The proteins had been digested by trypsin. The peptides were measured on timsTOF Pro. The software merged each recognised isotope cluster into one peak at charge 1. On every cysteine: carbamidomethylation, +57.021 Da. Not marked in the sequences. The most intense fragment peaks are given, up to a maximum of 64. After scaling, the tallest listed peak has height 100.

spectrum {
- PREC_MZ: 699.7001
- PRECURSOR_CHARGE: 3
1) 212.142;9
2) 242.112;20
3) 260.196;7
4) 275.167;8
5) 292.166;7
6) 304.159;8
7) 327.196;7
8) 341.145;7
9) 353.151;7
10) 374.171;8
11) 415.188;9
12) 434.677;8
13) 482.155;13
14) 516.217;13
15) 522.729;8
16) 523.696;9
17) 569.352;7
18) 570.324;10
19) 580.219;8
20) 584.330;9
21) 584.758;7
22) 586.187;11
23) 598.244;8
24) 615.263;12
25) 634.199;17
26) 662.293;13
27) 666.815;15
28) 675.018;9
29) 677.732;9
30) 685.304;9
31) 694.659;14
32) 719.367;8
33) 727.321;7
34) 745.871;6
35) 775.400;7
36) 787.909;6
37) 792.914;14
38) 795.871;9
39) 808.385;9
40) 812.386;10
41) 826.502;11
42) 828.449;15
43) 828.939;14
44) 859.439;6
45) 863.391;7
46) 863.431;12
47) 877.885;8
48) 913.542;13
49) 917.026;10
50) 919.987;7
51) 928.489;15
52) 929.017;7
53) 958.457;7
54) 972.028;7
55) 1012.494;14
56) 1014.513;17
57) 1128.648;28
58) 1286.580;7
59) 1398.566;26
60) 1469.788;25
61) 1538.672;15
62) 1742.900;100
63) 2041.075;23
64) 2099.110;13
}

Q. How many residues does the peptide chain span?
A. The peptide has 21 residues.

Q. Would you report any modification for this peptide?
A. No, none to report.

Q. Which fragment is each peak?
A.
y2: 275.17
y8: 826.50
y9: 913.54
y11: 1128.65
y14: 1469.79
y15++: 792.91
y16++: 828.45
y17: 1742.90
y18++: 928.49
y19++: 972.03
b3: 242.11
y6-NH3: 584.33
y17-NH3++: 863.43
y18-NH3++: 919.99

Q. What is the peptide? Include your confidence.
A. {"GPSISADQNVSQSKPAALAQK": "99%"}

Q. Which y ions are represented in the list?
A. y2, y8, y9, y11, y14, y15, y16, y17, y18 and y19.

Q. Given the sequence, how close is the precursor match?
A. The error is -3.7 ppm, given a calculated m/z of 699.7027.

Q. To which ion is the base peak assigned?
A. The peak at m/z 1742.900 is assigned to y17, which represents the last 17 residues (SADQNVSQSKPAALAQK), charge 1+.

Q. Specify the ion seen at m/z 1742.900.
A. Ion: y17. m/z: 1742.900. Corresponds to the last 17 residues (SADQNVSQSKPAALAQK), charge 1+.